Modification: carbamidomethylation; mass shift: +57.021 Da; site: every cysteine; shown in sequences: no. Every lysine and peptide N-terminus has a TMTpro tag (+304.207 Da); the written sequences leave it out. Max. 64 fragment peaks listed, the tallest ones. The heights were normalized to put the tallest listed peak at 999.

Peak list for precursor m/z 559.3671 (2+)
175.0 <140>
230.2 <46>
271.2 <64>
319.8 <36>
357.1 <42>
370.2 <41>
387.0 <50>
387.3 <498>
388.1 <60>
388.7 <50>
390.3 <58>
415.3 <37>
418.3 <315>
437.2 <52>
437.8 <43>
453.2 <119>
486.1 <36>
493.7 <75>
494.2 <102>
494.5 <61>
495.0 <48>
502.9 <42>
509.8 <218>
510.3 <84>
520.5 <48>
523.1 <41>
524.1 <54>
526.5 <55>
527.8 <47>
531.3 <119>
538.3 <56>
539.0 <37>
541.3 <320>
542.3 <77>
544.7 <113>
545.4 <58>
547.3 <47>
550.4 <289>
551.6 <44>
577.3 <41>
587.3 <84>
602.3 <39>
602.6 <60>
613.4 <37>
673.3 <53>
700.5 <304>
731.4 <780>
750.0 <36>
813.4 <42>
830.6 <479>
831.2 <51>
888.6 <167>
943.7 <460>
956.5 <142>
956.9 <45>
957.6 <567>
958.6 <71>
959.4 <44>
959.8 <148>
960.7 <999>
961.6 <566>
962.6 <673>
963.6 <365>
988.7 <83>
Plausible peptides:
  LLAEVIR	likely
  IIAEVIR	unlikely
  LLAEVLR	unlikely
I/L variants: identical fragment masses.
Peak annotations, taking the likeliest candidate:
175.0 <140> [y1]
230.2 <46> [unassigned]
271.2 <64> [y2-NH3]
319.8 <36> [unassigned]
357.1 <42> [unassigned]
370.2 <41> [unassigned]
387.0 <50> [unassigned]
387.3 <498> [y3]
388.1 <60> [unassigned]
388.7 <50> [unassigned]
390.3 <58> [a1]
415.3 <37> [unassigned]
418.3 <315> [b1]
437.2 <52> [unassigned]
437.8 <43> [unassigned]
453.2 <119> [unassigned]
486.1 <36> [unassigned]
493.7 <75> [unassigned]
494.2 <102> [unassigned]
494.5 <61> [unassigned]
495.0 <48> [unassigned]
502.9 <42> [unassigned]
509.8 <218> [unassigned]
510.3 <84> [unassigned]
520.5 <48> [unassigned]
523.1 <41> [unassigned]
524.1 <54> [unassigned]
526.5 <55> [unassigned]
527.8 <47> [unassigned]
531.3 <119> [b2]
538.3 <56> [unassigned]
539.0 <37> [unassigned]
541.3 <320> [unassigned]
542.3 <77> [unassigned]
544.7 <113> [unassigned]
545.4 <58> [unassigned]
547.3 <47> [unassigned]
550.4 <289> [p-H2O²⁺]
551.6 <44> [unassigned]
577.3 <41> [unassigned]
587.3 <84> [y5]
602.3 <39> [unassigned]
602.6 <60> [b3]
613.4 <37> [unassigned]
673.3 <53> [unassigned]
700.5 <304> [y6]
731.4 <780> [b4]
750.0 <36> [unassigned]
813.4 <42> [unassigned]
830.6 <479> [b5]
831.2 <51> [unassigned]
888.6 <167> [unassigned]
943.7 <460> [b6]
956.5 <142> [unassigned]
956.9 <45> [unassigned]
957.6 <567> [unassigned]
958.6 <71> [unassigned]
959.4 <44> [unassigned]
959.8 <148> [unassigned]
960.7 <999> [unassigned]
961.6 <566> [unassigned]
962.6 <673> [unassigned]
963.6 <365> [unassigned]
988.7 <83> [unassigned]

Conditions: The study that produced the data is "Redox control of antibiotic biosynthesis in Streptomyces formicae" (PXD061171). Biological source: Streptomyces formicae. Sample details: material: whole-cell biomass; medium: SFM agar; time: 5 days growth. enzyme=trypsin. These are CID spectra acquired on Orbitrap Eclipse. Expect fragment mass errors of up to 0.5 m/z.